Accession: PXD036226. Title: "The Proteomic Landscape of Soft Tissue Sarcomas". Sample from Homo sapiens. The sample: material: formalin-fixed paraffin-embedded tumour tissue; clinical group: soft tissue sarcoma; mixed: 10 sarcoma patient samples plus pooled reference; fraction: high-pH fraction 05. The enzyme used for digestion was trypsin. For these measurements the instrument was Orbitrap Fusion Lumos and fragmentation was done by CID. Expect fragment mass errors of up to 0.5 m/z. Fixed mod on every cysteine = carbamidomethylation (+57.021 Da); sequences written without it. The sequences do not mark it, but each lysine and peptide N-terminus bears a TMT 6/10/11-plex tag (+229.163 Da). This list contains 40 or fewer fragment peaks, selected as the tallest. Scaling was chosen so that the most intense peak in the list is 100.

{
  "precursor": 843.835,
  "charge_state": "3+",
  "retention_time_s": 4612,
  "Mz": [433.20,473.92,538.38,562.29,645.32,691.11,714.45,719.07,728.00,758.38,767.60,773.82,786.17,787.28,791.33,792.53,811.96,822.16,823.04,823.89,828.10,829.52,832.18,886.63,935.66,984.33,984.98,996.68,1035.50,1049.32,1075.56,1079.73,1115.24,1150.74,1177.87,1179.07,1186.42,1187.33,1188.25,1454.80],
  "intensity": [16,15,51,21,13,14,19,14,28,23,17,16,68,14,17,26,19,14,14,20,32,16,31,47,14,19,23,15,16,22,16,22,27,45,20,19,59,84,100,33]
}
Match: unknown